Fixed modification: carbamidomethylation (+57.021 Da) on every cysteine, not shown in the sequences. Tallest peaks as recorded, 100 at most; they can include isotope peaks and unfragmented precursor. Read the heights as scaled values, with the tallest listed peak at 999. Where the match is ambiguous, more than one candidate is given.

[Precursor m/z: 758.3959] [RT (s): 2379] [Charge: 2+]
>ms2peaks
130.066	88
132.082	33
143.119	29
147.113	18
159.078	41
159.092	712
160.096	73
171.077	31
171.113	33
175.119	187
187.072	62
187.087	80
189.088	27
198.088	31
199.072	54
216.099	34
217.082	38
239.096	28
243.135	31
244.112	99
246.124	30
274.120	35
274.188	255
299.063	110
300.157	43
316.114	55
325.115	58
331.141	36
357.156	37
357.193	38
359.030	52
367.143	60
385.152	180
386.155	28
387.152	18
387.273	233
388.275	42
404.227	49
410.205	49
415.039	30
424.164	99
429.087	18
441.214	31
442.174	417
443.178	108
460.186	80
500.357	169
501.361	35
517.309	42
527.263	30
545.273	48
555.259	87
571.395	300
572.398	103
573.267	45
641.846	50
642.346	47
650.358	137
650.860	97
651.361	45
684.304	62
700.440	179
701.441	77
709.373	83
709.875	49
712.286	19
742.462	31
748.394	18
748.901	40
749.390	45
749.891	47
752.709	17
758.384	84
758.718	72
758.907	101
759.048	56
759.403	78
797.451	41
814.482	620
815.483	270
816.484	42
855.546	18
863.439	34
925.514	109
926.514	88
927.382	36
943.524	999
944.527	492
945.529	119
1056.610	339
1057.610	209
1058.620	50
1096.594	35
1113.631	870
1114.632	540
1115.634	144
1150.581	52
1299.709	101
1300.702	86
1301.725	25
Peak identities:
175.119 → y1
274.188 → y2
387.273 → y3
500.357 → y4
571.395 → y5
700.440 → y6
814.482 → y7
943.524 → y8
1056.610 → y9
1113.631 → y10
1299.709 → y11
650.358 → y11^2
217.082 → b2
460.186 → b4
573.267 → b5
797.451 → y7-NH3
925.514 → y8-H2O
1096.594 → y10-NH3
641.846 → y11-NH3^2
199.072 → b2-H2O
385.152 → b3-H2O
442.174 → b4-H2O
555.259 → b5-H2O
684.304 → b6-H2O
927.382 → b8-H2O
189.088 → a2
545.273 → a5
749.390 → precursor-H2O^2
143.119 → internal GL-CO
171.113 → internal GL
243.135 → internal LE
246.124 → internal SW-CO
274.120 → internal SW
300.157 → internal GLE
331.141 → internal SWG
357.193 → internal WGL
159.092 → imm. W
160.096 → imm. W 13C
386.155 → b3-H2O 13C
388.275 → y3 13C
443.178 → b4-H2O 13C
501.361 → y4 13C
572.398 → y5 13C
642.346 → y11-NH3^2 13C
650.860 → y11^2 13C
651.361 → y11^2 13C2
701.441 → y6 13C
749.891 → precursor-H2O^2 13C
815.483 → y7 13C
816.484 → y7 13C2
926.514 → y8-H2O 13C
944.527 → y8 13C
945.529 → y8 13C2
1057.610 → y9 13C
1058.620 → y9 13C2
1114.632 → y10 13C
1115.634 → y10 13C2
1300.702 → y11 13C
Leading candidate: Q[+0.9840]SWGLENEALIVR
Conf.: very high
Modified residues: deamidation on Q1; Formula: C67H106N18O22; Matched intensity: 82%; Bond coverage: 11 of 12; Taxon: Homo sapiens; Measured neutral mass: 1514.777 Da; Order not shown by the fragments: Q1-S2

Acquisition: The sample was taken from Homo sapiens. The sample was digested using trypsin. The peptide ions were fragmented by HCD.